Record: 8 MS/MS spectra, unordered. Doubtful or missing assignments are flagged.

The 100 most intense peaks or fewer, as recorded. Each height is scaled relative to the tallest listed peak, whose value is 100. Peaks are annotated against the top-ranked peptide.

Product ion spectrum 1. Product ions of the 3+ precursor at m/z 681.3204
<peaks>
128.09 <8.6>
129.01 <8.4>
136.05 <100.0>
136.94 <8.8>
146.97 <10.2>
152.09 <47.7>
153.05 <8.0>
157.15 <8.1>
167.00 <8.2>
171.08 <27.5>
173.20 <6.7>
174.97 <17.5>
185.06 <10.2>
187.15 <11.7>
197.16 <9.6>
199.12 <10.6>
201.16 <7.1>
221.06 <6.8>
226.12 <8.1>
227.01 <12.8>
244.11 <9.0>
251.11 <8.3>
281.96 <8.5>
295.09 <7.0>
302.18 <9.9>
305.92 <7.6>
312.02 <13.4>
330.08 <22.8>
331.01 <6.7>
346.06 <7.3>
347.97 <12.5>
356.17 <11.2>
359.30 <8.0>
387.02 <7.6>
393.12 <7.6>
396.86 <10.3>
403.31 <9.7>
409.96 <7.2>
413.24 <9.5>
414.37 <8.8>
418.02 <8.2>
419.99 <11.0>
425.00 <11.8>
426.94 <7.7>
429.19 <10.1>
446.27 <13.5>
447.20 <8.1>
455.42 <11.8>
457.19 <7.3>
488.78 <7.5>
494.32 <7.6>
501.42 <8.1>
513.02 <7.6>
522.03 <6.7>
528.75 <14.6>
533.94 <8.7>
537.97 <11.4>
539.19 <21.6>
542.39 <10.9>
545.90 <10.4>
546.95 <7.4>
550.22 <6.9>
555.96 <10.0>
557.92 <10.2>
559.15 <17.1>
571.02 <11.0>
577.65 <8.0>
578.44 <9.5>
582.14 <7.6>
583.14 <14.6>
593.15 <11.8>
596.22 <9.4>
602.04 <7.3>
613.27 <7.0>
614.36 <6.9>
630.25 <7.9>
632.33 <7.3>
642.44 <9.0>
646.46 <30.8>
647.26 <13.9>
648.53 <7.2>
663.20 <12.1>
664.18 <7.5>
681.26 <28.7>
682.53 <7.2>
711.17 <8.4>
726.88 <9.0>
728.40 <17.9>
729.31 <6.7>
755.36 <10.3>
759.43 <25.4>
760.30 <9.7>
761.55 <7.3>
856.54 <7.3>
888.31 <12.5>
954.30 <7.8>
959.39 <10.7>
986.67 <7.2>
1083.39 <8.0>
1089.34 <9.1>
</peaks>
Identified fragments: 174.97 y1, 359.30 y3, 446.27 y4, 559.15 y5, 646.46 y6, 759.43 y7, 888.31 y8, 959.39 y9, 244.11 b2, 728.40 b6, 413.24 b7++, 954.30 b8, 1083.39 b9, 577.65 b10++, 642.44 b11++, 226.12 b2-H2O, 393.12 b3-H2O, 582.14 b5-NH3, 251.11 b5-H3PO4++, 630.25 b6-H3PO4, 711.17 b6-NH3, 528.75 b10-H3PO4++, 157.15 b3-H3PO4++ or y1-H2O, 429.19 y4-NH3 or b8-H3PO4++, 542.39 b9++ or y5-NH3, 729.31 b6 M+1, 760.30 y7 M+1
Best hit: SRS[Phospho]TSEPEEAELSLSLAR [toss-up]; alternatively SRSTS[Phospho]EPEEAELSLSLAR [long shot]; alternatively SRST[Phospho]SEPEEAELSLSLAR [long shot]; alternatively S[Phospho]RSTSEPEEAELSLSLAR [long shot]
Positional isomers that this scan does not fully resolve.

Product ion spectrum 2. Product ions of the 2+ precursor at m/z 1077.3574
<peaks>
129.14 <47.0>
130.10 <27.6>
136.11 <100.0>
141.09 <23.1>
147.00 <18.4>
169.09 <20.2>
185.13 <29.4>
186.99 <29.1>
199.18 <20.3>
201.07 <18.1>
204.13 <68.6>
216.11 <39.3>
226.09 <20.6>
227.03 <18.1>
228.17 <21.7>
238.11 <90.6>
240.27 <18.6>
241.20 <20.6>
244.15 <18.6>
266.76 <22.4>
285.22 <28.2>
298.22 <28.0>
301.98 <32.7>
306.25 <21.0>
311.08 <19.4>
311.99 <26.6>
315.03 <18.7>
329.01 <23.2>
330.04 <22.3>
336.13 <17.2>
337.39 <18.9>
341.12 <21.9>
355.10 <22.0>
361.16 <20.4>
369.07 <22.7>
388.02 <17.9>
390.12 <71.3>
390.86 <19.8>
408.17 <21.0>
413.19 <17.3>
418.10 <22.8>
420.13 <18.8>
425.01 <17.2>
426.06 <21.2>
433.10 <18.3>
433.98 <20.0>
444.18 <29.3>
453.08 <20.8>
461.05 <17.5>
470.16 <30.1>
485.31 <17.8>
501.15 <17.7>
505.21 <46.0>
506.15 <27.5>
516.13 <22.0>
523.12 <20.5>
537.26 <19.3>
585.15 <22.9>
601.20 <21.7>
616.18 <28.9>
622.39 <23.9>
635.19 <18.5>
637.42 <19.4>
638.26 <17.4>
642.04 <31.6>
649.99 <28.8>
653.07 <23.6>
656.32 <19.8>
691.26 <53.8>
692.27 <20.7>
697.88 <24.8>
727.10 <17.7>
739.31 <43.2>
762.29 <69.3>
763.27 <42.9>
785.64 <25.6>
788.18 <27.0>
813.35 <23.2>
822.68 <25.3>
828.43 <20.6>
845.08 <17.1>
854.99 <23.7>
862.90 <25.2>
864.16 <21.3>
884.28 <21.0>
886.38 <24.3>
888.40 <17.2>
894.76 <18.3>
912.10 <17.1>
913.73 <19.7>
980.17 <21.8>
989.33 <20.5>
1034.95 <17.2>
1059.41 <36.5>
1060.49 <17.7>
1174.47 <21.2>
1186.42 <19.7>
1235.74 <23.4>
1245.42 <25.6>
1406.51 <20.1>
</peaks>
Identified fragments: -
Best hit: no confident match

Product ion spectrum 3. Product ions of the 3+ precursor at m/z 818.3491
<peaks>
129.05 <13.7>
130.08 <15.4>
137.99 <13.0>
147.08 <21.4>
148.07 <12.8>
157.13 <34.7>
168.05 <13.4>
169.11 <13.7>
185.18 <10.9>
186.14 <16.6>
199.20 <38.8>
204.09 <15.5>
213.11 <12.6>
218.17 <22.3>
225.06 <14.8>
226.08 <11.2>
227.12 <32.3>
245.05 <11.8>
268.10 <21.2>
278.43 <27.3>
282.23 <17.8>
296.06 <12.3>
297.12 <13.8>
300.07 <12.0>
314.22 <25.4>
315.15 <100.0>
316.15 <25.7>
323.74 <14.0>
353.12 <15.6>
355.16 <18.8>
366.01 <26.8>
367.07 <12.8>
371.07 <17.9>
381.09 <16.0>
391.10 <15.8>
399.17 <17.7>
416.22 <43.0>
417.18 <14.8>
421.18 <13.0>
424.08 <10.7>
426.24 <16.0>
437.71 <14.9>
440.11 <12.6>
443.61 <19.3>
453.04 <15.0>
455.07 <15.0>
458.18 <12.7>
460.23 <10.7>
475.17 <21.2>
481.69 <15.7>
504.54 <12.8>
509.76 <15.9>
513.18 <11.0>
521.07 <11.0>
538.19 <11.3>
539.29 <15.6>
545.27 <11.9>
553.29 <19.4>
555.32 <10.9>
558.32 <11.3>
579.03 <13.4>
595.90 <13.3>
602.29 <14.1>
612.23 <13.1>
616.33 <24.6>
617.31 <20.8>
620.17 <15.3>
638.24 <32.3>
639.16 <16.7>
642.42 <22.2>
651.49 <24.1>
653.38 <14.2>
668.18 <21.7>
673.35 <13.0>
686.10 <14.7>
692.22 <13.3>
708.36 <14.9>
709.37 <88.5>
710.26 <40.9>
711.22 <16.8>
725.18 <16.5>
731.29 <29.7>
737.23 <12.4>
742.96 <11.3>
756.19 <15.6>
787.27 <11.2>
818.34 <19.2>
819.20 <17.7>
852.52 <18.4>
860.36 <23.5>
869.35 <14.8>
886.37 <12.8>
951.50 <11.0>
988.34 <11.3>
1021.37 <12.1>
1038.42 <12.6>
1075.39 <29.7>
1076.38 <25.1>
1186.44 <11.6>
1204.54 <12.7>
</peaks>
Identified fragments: 147.08 y1, 218.17 y2, 315.15 y3, 416.22 y4, 545.27 y5, 616.33 y6, 731.29 y7, 860.36 y8, 988.34 y9, 1075.39 y10, 1204.54 y11, 651.49 y12++, 185.18 b2, 366.01 b3, 1038.42 b11, 129.05 y1-H2O, 130.08 y1-NH3, 297.12 y3-H2O, 399.17 y4-NH3, 1186.44 y11-H2O, 268.10 b3-H3PO4, 638.24 b7-H3PO4, 869.35 b10-H3PO4, 157.13 a2, 417.18 y4 M+1, 639.16 b7-H3PO4 M+1, 1076.38 y10 M+1
Best hit: ALT[Phospho]PDSASSGANPESQEDAETPAK [likely]; alternatively ALTPDSASS[Phospho]GANPESQEDAETPAK [long shot]; alternatively ALTPDS[Phospho]ASSGANPESQEDAETPAK [long shot]; alternatively ALTPDSAS[Phospho]SGANPESQEDAETPAK [long shot]
Positional isomers that this scan does not fully resolve.

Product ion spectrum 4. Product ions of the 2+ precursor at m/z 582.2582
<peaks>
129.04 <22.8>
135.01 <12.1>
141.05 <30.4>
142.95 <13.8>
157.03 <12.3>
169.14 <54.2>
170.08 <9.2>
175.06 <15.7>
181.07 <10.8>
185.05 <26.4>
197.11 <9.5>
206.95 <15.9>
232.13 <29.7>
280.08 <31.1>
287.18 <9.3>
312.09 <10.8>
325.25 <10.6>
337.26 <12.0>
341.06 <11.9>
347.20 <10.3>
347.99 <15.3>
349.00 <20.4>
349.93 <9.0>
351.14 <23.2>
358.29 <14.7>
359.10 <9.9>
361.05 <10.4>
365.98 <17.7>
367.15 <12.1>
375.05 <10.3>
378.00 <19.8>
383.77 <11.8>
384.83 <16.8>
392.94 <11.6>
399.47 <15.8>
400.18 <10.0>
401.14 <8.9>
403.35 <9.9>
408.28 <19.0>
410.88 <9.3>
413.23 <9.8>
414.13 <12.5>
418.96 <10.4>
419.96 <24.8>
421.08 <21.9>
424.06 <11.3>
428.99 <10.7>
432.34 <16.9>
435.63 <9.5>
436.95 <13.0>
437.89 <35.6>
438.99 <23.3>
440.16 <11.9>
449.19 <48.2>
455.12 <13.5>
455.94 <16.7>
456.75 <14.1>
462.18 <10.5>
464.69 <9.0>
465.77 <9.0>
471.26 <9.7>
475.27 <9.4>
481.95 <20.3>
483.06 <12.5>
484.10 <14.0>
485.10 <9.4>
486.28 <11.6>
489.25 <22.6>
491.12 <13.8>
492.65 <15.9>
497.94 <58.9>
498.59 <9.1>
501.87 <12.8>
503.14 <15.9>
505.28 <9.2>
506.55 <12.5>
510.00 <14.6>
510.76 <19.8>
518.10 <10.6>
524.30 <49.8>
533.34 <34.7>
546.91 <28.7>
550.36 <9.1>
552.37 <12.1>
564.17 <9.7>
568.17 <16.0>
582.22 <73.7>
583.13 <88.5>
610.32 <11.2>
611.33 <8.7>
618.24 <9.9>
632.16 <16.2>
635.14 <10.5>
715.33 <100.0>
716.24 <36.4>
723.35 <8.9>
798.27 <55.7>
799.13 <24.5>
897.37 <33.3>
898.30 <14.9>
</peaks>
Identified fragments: 175.06 y1, 232.13 y2, 489.25 y5, 618.24 y6, 715.33 y7, 169.14 b2, 449.19 b4, 471.26 y5-H2O, 798.27 y8-H3PO4, 897.37 y9-H3PO4, 497.94 y10-H3PO4++, 351.14 b4-H3PO4, 141.05 a2, 533.34 prec-H3PO4++, 716.24 y7 M+1, 799.13 y8-H3PO4 M+1, 898.30 y9-H3PO4 M+1
Best hit: APVT[Phospho]PEGAEGR [near certain]

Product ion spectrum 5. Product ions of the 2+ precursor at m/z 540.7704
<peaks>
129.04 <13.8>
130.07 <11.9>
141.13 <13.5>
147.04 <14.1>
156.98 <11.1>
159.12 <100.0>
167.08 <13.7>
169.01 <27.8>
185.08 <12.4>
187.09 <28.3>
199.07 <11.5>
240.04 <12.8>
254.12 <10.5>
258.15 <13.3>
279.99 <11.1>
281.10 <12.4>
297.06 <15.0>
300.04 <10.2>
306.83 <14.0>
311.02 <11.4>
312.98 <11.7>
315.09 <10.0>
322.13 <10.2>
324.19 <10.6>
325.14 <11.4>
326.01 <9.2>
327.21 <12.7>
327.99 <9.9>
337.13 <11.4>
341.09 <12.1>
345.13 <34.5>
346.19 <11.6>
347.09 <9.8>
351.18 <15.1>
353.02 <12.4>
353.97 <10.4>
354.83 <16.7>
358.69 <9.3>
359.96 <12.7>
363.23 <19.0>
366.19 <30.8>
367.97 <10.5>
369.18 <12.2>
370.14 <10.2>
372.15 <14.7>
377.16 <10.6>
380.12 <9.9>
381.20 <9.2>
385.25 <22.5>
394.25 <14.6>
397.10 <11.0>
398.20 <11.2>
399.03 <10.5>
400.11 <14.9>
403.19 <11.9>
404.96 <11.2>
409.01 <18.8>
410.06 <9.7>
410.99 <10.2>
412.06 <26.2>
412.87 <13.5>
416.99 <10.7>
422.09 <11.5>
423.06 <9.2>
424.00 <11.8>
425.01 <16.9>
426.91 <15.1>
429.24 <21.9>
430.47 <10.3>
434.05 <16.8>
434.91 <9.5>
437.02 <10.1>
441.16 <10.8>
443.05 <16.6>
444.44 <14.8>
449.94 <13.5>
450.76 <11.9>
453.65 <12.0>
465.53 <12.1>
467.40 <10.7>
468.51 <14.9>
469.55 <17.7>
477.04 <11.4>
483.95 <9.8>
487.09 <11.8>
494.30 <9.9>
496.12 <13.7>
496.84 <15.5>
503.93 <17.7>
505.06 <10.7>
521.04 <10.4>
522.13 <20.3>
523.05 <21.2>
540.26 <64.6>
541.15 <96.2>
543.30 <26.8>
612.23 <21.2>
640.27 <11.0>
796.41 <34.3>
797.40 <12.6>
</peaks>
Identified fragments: 147.04 y1, 345.13 y3, 543.30 y5, 187.09 b2, 258.15 b3, 612.23 y6-H3PO4, 796.41 y8-H3PO4, 169.01 b2-H2O, 240.04 b3-H2O, 159.12 a2, 797.40 y8-H3PO4 M+1
Best hit: SVALS[Phospho]PTPTK [very likely]

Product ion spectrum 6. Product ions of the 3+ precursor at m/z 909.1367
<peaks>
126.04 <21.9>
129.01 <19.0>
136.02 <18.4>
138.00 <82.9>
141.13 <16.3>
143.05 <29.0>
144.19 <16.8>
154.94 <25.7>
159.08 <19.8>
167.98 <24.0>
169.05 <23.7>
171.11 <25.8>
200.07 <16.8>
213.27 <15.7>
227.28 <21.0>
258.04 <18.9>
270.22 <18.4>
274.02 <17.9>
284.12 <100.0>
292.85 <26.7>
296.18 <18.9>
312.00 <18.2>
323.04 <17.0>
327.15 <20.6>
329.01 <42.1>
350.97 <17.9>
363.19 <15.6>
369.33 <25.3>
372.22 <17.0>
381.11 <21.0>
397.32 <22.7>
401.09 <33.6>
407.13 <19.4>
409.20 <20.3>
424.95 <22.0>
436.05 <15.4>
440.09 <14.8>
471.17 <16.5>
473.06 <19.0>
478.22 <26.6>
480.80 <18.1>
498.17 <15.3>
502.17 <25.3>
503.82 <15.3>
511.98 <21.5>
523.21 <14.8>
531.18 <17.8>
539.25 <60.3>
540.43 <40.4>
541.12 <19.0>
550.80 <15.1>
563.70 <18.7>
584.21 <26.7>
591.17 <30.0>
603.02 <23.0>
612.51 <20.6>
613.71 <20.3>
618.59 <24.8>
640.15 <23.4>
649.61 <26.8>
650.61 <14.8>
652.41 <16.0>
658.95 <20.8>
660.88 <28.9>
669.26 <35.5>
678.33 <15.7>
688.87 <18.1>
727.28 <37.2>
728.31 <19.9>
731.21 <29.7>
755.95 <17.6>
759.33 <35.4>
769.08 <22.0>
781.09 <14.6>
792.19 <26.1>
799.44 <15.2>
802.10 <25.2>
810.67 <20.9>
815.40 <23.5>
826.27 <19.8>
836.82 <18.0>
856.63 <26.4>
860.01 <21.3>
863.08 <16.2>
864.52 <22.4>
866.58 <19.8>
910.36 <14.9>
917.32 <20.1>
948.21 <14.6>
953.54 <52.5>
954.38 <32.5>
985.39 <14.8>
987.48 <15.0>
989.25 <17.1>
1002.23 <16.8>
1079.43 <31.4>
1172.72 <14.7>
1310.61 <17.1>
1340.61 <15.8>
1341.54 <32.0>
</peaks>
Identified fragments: -
Best hit: unidentified

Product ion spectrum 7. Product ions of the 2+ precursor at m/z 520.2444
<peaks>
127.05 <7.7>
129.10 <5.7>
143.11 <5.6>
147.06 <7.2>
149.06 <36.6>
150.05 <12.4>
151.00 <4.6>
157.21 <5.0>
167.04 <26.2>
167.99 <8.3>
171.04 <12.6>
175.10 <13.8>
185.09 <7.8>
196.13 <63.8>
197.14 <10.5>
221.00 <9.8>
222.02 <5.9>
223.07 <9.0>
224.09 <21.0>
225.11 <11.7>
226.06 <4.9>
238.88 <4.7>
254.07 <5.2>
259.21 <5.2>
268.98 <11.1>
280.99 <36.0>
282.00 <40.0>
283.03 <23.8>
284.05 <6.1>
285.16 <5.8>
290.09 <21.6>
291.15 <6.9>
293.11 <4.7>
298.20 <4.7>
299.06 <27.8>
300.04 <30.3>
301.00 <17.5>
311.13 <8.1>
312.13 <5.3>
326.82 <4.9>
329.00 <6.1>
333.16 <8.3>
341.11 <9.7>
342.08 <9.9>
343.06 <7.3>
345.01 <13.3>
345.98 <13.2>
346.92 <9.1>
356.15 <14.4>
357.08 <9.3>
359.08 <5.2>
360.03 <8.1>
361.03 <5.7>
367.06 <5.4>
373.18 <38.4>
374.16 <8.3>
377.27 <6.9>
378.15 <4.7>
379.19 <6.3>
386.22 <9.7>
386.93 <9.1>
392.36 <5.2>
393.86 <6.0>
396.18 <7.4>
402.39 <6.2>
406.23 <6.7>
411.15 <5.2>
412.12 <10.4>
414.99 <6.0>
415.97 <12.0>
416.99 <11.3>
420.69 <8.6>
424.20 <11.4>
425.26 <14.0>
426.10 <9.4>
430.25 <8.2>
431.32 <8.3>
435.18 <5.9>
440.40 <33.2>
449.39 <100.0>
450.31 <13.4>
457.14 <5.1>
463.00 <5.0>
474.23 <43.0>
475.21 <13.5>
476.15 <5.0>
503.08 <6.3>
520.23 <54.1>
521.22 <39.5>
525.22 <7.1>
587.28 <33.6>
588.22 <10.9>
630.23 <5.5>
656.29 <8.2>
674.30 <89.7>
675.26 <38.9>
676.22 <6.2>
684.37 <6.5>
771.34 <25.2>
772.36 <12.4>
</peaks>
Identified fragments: 175.10 y1, 373.18 y3, 474.23 y4, 587.28 y5, 674.30 y6, 771.34 y7, 386.22 y7++, 268.98 b2, 356.15 y3-NH3, 656.29 y6-H2O, 171.04 b2-H3PO4, 435.18 b4-H2O, 374.16 y3 M+1, 475.21 y4 M+1, 588.22 y5 M+1, 675.26 y6 M+1, 772.36 y7 M+1
Best hit: TS[Phospho]PSLTPTR [very likely]; alternatively T[Phospho]SPSLTPTR [long shot]
Positional isomers that this scan does not fully resolve.

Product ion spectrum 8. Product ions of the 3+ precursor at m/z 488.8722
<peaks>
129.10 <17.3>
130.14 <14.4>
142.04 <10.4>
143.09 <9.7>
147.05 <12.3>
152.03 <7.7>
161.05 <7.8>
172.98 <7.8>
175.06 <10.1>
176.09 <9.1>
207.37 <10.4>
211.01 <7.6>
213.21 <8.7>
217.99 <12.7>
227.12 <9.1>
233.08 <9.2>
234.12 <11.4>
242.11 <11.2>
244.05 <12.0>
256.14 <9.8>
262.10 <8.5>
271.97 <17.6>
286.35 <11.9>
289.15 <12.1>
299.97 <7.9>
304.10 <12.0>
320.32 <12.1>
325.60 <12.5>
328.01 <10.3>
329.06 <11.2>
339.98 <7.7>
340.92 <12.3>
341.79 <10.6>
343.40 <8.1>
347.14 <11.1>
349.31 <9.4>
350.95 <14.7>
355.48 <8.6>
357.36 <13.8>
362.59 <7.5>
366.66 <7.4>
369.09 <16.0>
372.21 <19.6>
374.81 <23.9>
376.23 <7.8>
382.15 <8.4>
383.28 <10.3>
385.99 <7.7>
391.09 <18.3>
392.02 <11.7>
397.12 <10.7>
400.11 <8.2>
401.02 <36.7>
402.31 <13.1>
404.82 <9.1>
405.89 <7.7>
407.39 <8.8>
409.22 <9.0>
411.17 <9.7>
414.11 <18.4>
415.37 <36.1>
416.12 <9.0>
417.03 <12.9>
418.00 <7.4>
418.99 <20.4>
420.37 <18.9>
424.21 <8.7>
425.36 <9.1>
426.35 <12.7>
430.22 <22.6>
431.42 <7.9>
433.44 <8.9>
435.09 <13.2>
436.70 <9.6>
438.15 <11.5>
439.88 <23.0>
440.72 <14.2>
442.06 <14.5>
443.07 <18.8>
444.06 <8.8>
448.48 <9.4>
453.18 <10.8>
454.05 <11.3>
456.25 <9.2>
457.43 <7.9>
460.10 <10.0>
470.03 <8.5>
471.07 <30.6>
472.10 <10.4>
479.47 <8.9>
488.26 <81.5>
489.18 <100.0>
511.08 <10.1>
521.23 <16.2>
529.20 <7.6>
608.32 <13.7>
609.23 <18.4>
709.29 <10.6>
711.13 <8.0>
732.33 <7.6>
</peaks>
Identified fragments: 147.05 y1, 217.99 y2, 289.15 y3, 521.23 y5, 608.32 y6, 709.29 y7, 355.48 y7++, 244.05 b2, 529.20 b5-H3PO4, 460.10 b4 or y12+++
Best hit: SRSES[Phospho]ETSTMAAK [toss-up]; alternatively SRS[Phospho]ESETSTMAAK [toss-up]
Positional isomers that this scan does not fully resolve.

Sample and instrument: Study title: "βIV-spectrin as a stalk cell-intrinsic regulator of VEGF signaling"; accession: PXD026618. Sampled organism(s): Mus musculus. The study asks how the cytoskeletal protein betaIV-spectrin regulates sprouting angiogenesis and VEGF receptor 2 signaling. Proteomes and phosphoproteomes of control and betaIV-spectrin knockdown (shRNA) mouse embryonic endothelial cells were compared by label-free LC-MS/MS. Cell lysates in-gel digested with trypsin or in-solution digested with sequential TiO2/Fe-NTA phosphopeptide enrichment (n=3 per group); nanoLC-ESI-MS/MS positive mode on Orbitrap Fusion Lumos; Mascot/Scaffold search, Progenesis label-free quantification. Measured on Orbitrap Fusion Lumos. Fragment masses are of low resolution, good to about 0.5 m/z.